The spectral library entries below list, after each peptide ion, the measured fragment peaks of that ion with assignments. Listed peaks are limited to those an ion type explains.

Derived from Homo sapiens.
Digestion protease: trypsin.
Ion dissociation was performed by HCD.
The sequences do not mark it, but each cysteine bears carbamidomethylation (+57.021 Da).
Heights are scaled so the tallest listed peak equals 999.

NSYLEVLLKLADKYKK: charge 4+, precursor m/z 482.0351
(136.075, 999) (imm(Y))
(147.112, 260) (y1)
(174.087, 359) (a2)
(202.082, 218) (b2)
(342.201, 230) (internal LEV)
(438.271, 198) (y3)
(497.307, 244) (y8^2+)
(520.994, 248) (y13^3+)
(544.848, 161) (y9-H2O^2+)
(553.853, 327) (y9^2+)
(566.362, 199) (y4)
(610.391, 604) (y10^2+)
(651.405, 225) (y11-NH3^2+)
(659.926, 934) (y11^2+)
(715.442, 370) (y12-H2O^2+)
(724.445, 756) (y12^2+)
(752.430, 236) (y6)
(780.991, 465) (y13^2+)
(865.511, 525) (y7)
(993.599, 212) (y8)
(1106.705, 89) (y9)
Confidence in the match: 0.99

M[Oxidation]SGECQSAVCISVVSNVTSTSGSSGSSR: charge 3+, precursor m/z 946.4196
(133.043, 87) (imm(C(cam)))
(175.119, 46) (y1)
(187.108, 56) (internal SV)
(201.124, 34) (internal IS)
(202.083, 46) (internal SN)
(235.075, 49) (b2)
(262.152, 39) (y2)
(301.152, 55) (internal VSN)
(343.144, 210) (internal CIS-H2O)
(361.156, 40) (internal CIS)
(406.205, 78) (y4)
(421.140, 50) (b4)
(493.238, 108) (y5)
(580.271, 65) (y6)
(581.171, 46) (b5)
(637.291, 239) (y7)
(709.230, 75) (b6)
(724.323, 291) (y8)
(796.260, 40) (b7)
(825.371, 202) (y9)
(849.285, 47) (b8-H2O)
(867.299, 130) (b8)
(902.370, 50) (b9-CH4SO)
(912.402, 362) (y10)
(948.355, 74) (b9-H2O)
(966.366, 342) (b9)
(995.441, 61) (y11-H2O)
(1013.451, 999) (y11)
(1112.521, 162) (y12)
(1126.395, 122) (b10)
(1226.562, 180) (y13)
(1239.485, 76) (b11)
(1296.570, 99) (y14-NH3)
(1308.505, 148) (b12-H2O)
(1313.596, 334) (y14)
(1395.646, 80) (y15-NH3)
(1412.660, 161) (y15)
(1425.578, 38) (b13)
(1598.767, 46) (y17)
Confidence in the match: 0.99

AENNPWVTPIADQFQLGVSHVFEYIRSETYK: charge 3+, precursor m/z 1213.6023
(173.091, 85) (a2)
(201.084, 130) (b2)
(229.093, 220) (internal NN)
(242.149, 182) (internal QL)
(256.144, 230) (internal PW-CO)
(284.138, 432) (internal PW)
(315.128, 137) (b3)
(383.206, 239) (internal PWV)
(412.143, 175) (b4-NH3)
(429.172, 309) (b4)
(509.198, 191) (b5-NH3)
(526.218, 105) (b5)
(695.278, 251) (b6-NH3)
(712.302, 136) (b6)
(783.385, 138) (y6)
(794.347, 238) (b7-NH3)
(811.369, 217) (b7)
(895.394, 126) (b8-NH3)
(912.417, 122) (b8)
(1059.545, 87) (y8)
(1157.583, 88) (y19-NH3^2+)
(1166.091, 138) (y19^2+)
(1223.618, 82) (y20^2+)
(1259.119, 137) (y21^2+)
(1335.644, 132) (y10)
(1355.693, 140) (y23-NH3^2+)
(1364.186, 999) (y23^2+)
(1405.720, 87) (y24-H2O^2+)
(1414.708, 984) (y24^2+)
(1464.245, 296) (y25^2+)
(1557.282, 132) (y26^2+)
(1605.816, 281) (y27^2+)
(1658.804, 107) (y13)
(1814.905, 97) (y15)
Confidence in the match: 0.99

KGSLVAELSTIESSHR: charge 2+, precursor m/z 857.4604
(173.129, 14) (internal SL-CO)
(175.119, 174) (y1)
(186.124, 40) (b2)
(201.124, 24) (internal SL)
(240.134, 62) (internal GSL-H2O)
(258.147, 48) (internal GSL)
(273.156, 38) (b3)
(312.179, 26) (y2)
(357.214, 39) (internal GSLV)
(358.244, 95) (a4)
(368.231, 24) (b4-H2O)
(386.240, 138) (b4)
(399.208, 28) (y3)
(457.315, 244) (a5)
(467.298, 104) (b5-H2O)
(485.308, 281) (b5)
(486.243, 255) (y4)
(528.351, 35) (a6)
(556.347, 162) (b6)
(615.282, 152) (y5)
(685.385, 145) (b7)
(728.365, 120) (y6)
(770.475, 20) (a8)
(793.412, 65) (y15^2+)
(798.471, 166) (b8)
(829.417, 217) (y7)
(848.458, 243) (prec-H2O^2+)
(848.953, 386) (prec-NH3^2+)
(885.510, 36) (b9)
(916.449, 644) (y8)
(1029.536, 411) (y9)
(1099.632, 30) (b11)
(1141.559, 27) (y10-NH3)
(1158.578, 422) (y10)
(1228.690, 67) (b12)
(1229.615, 999) (y11)
(1328.688, 307) (y12)
(1441.778, 32) (y13)
(1528.792, 33) (y14)
(1539.823, 31) (b15)
(1585.818, 71) (y15)
Confidence in the match: 0.99

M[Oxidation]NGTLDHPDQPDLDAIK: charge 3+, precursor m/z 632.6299
(101.071, 221) (imm(Q))
(110.071, 298) (imm(H))
(129.102, 270) (y1-H2O)
(130.086, 273) (y1-NH3)
(147.112, 837) (y1)
(198.086, 77) (b2-CH4SO)
(213.086, 52) (internal PD)
(245.057, 96) (b2-NH3)
(260.195, 104) (y2)
(262.084, 561) (b2)
(331.232, 225) (y3)
(341.143, 72) (internal PDQ)
(366.174, 77) (internal LDH)
(386.215, 380) (y7^2+)
(441.196, 162) (internal PDLD)
(547.769, 193) (y10-NH3^2+)
(554.720, 89) (b10-NH3^2+)
(556.284, 501) (y10^2+)
(559.339, 190) (y5)
(611.293, 89) (prec-CH4SO^3+)
(624.815, 143) (y11^2+)
(625.313, 224) (internal PDLDAI)
(626.955, 606) (prec-NH3^3+)
(648.262, 58) (b6)
(682.323, 92) (y12^2+)
(738.868, 377) (y13^2+)
(771.422, 624) (y7)
(789.387, 275) (y14^2+)
(808.891, 228) (y15-H2O^2+)
(817.902, 999) (y15^2+)
(866.410, 197) (y16-NH3^2+)
(874.920, 227) (y16^2+)
(875.423, 404) (y16^2+ iso1)
(1111.564, 310) (y10)
Confidence in the match: 0.99